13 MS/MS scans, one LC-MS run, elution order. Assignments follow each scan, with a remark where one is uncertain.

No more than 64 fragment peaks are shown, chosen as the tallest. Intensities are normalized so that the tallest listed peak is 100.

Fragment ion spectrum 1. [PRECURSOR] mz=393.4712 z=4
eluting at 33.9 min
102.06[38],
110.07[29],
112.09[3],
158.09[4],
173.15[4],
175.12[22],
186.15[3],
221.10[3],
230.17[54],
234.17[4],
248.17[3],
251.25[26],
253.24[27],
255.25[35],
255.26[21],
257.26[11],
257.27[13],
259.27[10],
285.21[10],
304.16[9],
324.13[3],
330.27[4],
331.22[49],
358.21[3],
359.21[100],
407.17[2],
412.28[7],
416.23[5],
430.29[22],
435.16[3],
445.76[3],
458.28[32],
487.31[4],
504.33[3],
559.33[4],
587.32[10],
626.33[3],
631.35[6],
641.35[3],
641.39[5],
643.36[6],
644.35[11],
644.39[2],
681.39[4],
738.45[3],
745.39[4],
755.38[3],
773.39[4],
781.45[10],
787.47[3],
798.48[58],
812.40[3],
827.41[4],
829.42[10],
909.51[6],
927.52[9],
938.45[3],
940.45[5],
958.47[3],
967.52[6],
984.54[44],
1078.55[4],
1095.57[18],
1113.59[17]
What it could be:
1. (tmt)-EVEGEHK(tmt)ER [99%]
Mods: a TMT 6/10/11-plex tag on the N-terminus and a TMT 6/10/11-plex tag on K7
Formula: C61[13C]8H113N17[15N]2O22
Residues whose order the peaks leave open: none
Annotated peaks: b1 (359.21), y4 (798.48), cleaved tag (230.17), y3 2+ (331.22), y6 (984.54), imm(E) (102.06), b2 (458.28), imm(H) (110.07), y1 (175.12), a2 (430.29), y7-H2O (1095.57), y7 (1113.59), b4 (644.35), b3 (587.32), y4-NH3 (781.45), y5 (927.52), y2 (304.16), y5-H2O (909.51), y6-NH3 (967.52), a5 (745.39), b5 (773.39), int GEHK(tmt) (681.39), int K(tmt)E (487.31), y1-NH3 (158.09), a3 (559.33), b4-H2O (626.33), b5-H2O (755.38), imm(R-NH3) (112.09), int GEH (324.13), y3-NH3 (644.39)

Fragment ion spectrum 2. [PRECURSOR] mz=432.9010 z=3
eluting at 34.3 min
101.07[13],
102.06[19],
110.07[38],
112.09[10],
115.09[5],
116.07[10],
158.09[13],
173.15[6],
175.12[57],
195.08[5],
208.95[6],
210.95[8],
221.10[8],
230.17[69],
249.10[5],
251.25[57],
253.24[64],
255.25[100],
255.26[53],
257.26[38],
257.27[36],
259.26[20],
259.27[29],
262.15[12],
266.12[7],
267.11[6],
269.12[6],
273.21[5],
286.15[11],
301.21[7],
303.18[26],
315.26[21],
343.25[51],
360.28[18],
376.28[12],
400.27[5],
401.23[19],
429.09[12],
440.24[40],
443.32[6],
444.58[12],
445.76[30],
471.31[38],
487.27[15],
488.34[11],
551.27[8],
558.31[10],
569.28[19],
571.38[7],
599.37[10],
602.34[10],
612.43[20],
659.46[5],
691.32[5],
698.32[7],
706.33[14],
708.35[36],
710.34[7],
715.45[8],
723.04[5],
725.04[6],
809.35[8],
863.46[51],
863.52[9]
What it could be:
1. (tmt)-LQQEEHQR [99%]
Mods: a TMT 6/10/11-plex tag on the N-terminus
Formula: C51[13C]4H90N17[15N]O18
Residues whose order the peaks leave open: none
Annotated peaks: cleaved tag (230.17), y1 (175.12), b1 (343.25), y3 (440.24), b2 (471.31), imm(H) (110.07), y2 (303.18), a1 (315.26), imm(E) (102.06), y4 (569.28), imm(Q) (101.07), y1-NH3 (158.09), y2-NH3 (286.15), b3 (599.37), imm(R-NH3) (112.09), y4-H2O (551.27), y6-NH3 (809.35), y5 (698.32), a3 (571.38), a2 (443.32)

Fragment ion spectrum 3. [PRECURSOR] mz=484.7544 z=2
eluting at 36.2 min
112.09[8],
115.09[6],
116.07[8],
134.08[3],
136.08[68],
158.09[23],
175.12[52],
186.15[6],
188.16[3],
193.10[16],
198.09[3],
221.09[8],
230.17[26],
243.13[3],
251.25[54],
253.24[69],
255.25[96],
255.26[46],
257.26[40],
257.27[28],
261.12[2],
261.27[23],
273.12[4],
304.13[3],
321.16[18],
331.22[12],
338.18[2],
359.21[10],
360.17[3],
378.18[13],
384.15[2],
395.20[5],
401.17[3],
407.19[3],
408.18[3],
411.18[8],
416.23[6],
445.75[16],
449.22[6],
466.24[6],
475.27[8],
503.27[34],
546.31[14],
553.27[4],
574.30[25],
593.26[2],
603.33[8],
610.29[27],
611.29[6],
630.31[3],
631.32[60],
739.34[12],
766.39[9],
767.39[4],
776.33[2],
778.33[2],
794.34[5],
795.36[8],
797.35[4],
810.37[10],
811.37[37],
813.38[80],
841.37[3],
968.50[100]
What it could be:
1. (tmt)-EGSAGYR [90%]
Mods: a TMT 6/10/11-plex tag on the N-terminus
Formula: C38[13C]4H66N11[15N]O14
Organism: Cyprinodon variegatus
Residues whose order the peaks leave open: none
Annotated peaks: parent (968.50), imm(Y) (136.08), b5 (631.32), y1 (175.12), b3 (503.27), y6 (610.29), cleaved tag (230.17), b4 (574.30), y1-NH3 (158.09), y2-NH3 (321.16), a4 (546.31), y3-NH3 (378.18), a1 (331.22), b1 (359.21), a3 (475.27), a5 (603.33), imm(R-NH3) (112.09), b2 (416.23), y4 (466.24), y4-NH3 (449.22), y3 (395.20), int GSAG (273.12), y5 (553.27), y6-NH3 (593.26), y2 (338.18)

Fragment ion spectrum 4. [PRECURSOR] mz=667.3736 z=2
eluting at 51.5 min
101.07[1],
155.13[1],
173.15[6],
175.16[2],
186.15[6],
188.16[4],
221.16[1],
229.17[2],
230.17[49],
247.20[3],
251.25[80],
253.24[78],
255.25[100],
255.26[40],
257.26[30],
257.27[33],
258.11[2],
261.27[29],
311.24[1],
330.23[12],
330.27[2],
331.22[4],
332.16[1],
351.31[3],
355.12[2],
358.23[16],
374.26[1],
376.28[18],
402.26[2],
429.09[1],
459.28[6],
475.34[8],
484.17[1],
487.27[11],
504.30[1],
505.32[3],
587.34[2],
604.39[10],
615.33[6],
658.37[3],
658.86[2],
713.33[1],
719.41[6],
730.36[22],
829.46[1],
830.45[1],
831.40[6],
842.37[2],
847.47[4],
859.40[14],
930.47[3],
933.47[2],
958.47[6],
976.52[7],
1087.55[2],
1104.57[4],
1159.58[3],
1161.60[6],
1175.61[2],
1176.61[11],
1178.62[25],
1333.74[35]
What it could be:
1. (tmt)-QEQDEVK(tmt) [95%]
Mods: a TMT 6/10/11-plex tag on the N-terminus and a TMT 6/10/11-plex tag on K7
Formula: C51[13C]8H98N12[15N]2O20
Organism: Cyprinodon variegatus
Residues whose order the peaks leave open: none
Annotated peaks: cleaved tag (230.17), parent (1333.74), b4 (730.36), y1 (376.28), b1 (358.23), b5 (859.40), a1 (330.23), b2 (487.27), y3 (604.39), y2 (475.34), y6 (976.52), a5 (831.40), b6 (958.47), y4 (719.41), b3 (615.33), a2 (459.28), y5 (847.47), parent-H2O 2+ (658.37), a6 (930.47), a3 (587.34), b5-NH3 (842.37), parent-NH3 2+ (658.86), b4-NH3 (713.33), y5-NH3 (830.45), y5-H2O (829.46), imm(Q) (101.07)

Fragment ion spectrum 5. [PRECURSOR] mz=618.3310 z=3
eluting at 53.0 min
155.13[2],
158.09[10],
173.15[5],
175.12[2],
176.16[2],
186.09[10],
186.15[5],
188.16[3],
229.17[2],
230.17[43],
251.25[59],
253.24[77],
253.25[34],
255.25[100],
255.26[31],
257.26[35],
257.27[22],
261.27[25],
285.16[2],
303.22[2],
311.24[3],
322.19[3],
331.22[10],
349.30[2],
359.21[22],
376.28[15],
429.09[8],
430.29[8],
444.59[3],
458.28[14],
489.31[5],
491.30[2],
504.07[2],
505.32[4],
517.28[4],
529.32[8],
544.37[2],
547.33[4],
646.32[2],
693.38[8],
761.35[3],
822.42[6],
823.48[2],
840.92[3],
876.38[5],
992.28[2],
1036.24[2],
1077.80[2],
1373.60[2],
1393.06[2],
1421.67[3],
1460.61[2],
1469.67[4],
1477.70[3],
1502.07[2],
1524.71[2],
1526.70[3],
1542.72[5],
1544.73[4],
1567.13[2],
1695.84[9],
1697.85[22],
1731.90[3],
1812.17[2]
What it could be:
1. (tmt)-TADEDDK(tmt)EDK(tmt) [90%]
Mods: a TMT 6/10/11-plex tag on the N-terminus, a TMT 6/10/11-plex tag on K7 and a TMT 6/10/11-plex tag on K10
Formula: C69[13C]12H132N15[15N]3O30
Organism: Cyprinodon variegatus
Residues whose order the peaks leave open: A2-D3, K7-E8
Annotated peaks: cleaved tag (230.17), y1 (376.28), b1 (331.22), b6 (876.38), y4 2+ (489.31), b3 (517.28), b5 (761.35), b9 (1477.70), a1 (303.22), y2 (491.30), b4 (646.32)

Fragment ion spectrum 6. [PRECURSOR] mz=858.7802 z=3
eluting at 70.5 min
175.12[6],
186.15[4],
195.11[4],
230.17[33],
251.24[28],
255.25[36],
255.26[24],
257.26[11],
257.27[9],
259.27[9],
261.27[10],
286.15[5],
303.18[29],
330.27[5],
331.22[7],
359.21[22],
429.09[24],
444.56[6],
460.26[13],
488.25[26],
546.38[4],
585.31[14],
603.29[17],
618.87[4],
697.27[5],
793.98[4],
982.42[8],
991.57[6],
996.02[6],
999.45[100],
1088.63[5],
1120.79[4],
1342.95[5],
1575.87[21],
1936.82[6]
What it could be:
1. (tmt)-EEPPPVK(tmt)PQDPPSDQGDQR [90%]
Mods: a TMT 6/10/11-plex tag on the N-terminus and a TMT 6/10/11-plex tag on K7
Formula: C105[13C]8H178N28[15N]2O38
Organism: Cyprinodon variegatus
Residues whose order the peaks leave open: P4-D10, P11-D14, Q15-D17
Annotated peaks: y9 (999.45), cleaved tag (230.17), y2 (303.18), b2 (488.25), b1 (359.21), b10 (1575.87), y5 (603.29), b3 (585.31), a2 (460.26), y9-NH3 (982.42), a1 (331.22), y1 (175.12), y2-NH3 (286.15), int PP (195.11)

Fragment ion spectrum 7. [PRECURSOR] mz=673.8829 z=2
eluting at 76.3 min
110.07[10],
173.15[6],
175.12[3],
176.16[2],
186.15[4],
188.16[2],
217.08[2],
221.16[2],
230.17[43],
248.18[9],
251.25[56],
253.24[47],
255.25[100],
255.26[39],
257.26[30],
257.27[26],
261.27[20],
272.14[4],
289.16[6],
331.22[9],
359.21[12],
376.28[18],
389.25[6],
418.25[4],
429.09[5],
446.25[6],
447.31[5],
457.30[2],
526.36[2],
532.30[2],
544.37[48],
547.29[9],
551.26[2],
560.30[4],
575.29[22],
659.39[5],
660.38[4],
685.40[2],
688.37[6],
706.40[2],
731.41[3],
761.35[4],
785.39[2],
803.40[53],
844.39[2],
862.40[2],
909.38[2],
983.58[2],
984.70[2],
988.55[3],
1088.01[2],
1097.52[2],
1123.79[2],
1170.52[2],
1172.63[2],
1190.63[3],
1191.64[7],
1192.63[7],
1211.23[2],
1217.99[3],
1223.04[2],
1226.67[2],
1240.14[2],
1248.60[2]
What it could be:
1. (tmt)-ESELDPAK(tmt) [95%]
Mods: a TMT 6/10/11-plex tag on the N-terminus and a TMT 6/10/11-plex tag on K8
Formula: C53[13C]8H101N11[15N]2O20
Organism: Cyprinodon variegatus
Residues whose order the peaks leave open: none
Annotated peaks: b5 (803.40), y3 (544.37), cleaved tag (230.17), b3 (575.29), y1 (376.28), b1 (359.21), a3 (547.29), a1 (331.22), b4 (688.37), b2 (446.25), y2 (447.31), y4 (659.39), a2 (418.25), a4 (660.38), y7 (988.55), b5-H2O (785.39), y3-H2O (526.36)

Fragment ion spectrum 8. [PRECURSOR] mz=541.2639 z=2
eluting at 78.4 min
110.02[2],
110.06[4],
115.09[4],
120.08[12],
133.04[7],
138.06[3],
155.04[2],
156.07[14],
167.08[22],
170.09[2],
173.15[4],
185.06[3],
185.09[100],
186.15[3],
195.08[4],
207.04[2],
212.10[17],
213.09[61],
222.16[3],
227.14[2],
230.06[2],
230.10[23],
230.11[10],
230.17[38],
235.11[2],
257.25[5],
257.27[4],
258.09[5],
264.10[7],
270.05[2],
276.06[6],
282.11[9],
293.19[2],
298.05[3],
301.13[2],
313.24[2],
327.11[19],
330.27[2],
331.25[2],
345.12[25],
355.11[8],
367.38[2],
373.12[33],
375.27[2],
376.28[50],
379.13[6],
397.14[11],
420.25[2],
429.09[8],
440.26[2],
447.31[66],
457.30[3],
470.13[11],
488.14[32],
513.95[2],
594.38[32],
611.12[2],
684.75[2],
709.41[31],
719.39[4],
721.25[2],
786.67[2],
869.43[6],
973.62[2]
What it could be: not identified

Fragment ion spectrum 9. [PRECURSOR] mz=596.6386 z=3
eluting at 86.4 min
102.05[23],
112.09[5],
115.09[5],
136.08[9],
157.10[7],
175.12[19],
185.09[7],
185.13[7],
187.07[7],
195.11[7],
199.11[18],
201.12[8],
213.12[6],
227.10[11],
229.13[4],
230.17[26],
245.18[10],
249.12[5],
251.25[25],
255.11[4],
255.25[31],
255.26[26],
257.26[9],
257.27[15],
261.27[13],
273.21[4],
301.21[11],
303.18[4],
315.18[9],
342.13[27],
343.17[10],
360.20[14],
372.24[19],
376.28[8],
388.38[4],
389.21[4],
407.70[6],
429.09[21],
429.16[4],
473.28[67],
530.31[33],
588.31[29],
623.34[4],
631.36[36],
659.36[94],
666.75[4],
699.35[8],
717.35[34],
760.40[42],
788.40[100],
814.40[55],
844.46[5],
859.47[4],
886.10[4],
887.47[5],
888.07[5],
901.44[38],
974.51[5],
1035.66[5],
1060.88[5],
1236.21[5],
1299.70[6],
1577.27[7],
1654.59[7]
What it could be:
1. (tmt)-AATGEEVSPEDLGGAR [99%]
Mods: a TMT 6/10/11-plex tag on the N-terminus
Formula: C71[13C]4H123N20[15N]O29
Organism: Cyprinodon variegatus
Residues whose order the peaks leave open: T3-G4, D11-L12, G14-A15
Annotated peaks: b6 (788.40), b5 (659.36), y8 (814.40), a6 (760.40), y9 (901.44), a5 (631.36), y7 (717.35), b4 (530.31), y6 (588.31), int PED (342.13), cleaved tag (230.17), imm(E) (102.05), b2 (372.24), y1 (175.12), int PE-CO (199.11), y4 (360.20), int PE (227.10), b1 (301.21), y4-NH3 (343.17), y7-H2O (699.35), int SP-CO (157.10), int GE (187.07), int SP (185.09), y8 2+ (407.70), b7 (887.47), b8 (974.51), imm(R-NH3) (112.09), a7 (859.47), y3 (303.18), a1 (273.21), y2-NH3 (229.13), int SPED (429.16)

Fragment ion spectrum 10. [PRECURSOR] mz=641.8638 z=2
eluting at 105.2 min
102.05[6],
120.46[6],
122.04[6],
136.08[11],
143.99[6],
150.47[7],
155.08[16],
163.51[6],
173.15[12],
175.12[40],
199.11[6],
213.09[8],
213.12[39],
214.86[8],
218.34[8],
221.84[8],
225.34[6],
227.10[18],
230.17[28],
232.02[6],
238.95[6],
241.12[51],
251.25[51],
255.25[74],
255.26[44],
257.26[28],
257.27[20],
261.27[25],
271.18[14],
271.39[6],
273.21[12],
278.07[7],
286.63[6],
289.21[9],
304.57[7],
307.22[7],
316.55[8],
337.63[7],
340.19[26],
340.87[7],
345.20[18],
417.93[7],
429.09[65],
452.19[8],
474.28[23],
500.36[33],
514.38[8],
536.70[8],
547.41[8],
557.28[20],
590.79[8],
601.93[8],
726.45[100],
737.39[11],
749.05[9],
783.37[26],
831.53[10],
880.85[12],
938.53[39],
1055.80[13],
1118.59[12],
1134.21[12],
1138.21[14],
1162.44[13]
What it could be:
1. (tmt)-DPDPELLVR [30%]
Annotated peaks: y6 (726.45), y1 (175.12), y8 (938.53), y4 (500.36), cleaved tag (230.17), int PEL (340.19), b5 (783.37), b3 (557.28), b1 (345.20), imm(E) (102.05)

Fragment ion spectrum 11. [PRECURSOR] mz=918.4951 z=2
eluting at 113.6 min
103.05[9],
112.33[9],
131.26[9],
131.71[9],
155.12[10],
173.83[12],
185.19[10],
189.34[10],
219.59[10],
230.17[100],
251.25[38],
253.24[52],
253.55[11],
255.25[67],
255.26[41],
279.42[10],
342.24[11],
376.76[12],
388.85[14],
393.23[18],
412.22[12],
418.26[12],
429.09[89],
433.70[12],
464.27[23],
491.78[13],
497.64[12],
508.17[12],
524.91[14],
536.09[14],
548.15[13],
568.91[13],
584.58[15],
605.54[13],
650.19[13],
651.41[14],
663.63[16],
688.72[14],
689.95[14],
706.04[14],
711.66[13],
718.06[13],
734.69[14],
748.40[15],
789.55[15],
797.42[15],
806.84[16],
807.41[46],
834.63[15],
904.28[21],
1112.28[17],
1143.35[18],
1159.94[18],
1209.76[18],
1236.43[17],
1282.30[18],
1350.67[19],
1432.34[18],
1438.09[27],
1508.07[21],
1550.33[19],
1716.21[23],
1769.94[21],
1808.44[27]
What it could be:
1. (tmt)-YAVEDPLAEENK(tmt) [45%]
Annotated peaks: cleaved tag (230.17), b5 (807.41), b2 (464.27), b1 (393.23), y4 (748.40)

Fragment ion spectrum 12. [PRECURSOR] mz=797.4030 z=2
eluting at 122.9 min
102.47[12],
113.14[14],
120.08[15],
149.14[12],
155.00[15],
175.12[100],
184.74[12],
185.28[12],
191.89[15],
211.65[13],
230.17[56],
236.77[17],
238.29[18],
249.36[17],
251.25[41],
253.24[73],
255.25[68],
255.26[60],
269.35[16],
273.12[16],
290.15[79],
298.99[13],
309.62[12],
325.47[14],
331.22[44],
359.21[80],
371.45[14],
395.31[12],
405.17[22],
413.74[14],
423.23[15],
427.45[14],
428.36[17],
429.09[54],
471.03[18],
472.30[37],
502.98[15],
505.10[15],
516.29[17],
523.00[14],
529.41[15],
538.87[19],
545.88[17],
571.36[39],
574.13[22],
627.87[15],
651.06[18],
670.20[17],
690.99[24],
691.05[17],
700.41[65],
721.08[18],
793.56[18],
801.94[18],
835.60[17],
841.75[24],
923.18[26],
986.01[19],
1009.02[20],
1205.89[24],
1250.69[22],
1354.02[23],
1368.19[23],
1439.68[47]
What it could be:
1. (tmt)-ELVEFVQDDDR [85%]
Mods: a TMT 6/10/11-plex tag on the N-terminus
Formula: C66[13C]4H109N16[15N]O25
Organism: Cyprinodon variegatus
Residues whose order the peaks leave open: F5-D8
Annotated peaks: y1 (175.12), b1 (359.21), y2 (290.15), b4 (700.41), cleaved tag (230.17), a1 (331.22), b3 (571.36), b2 (472.30), y3 (405.17), y2-NH3 (273.12), imm(F) (120.08)

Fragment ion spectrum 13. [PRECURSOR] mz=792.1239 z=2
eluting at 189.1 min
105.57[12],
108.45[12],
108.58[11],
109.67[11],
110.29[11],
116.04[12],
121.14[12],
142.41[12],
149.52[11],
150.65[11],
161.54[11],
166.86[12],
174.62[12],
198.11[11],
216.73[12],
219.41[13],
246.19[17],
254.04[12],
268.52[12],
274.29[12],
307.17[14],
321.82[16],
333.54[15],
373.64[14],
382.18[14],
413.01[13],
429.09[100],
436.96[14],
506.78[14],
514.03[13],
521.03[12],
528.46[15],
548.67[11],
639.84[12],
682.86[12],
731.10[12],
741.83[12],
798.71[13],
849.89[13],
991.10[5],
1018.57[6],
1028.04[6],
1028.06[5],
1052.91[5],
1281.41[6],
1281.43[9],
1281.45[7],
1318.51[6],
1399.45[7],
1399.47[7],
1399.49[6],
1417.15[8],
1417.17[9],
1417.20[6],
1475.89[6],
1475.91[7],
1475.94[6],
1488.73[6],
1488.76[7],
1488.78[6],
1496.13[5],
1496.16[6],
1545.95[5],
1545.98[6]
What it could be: no reliable match

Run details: Sample from Cyprinodon variegatus. Liver proteins extracted in urea/thiourea/CHAPS by sonication, acetone precipitated, trypsin digested, TMT10-plex labelled, pooled, high-pH reversed-phase fractionated into 8 fractions; nanoLC (EASY-nLC) ESI-MS/MS on LTQ Orbitrap Elite. Sample conditions: run type: fraction series; material: liver; sex: male; TMT mix: 5 ethinyl estradiol 100 ng/L pools and 5 solvent control (DMSO) pools; time: 7 days exposure. The enzyme used for digestion was trypsin. The spectra were recorded on LTQ Orbitrap Elite.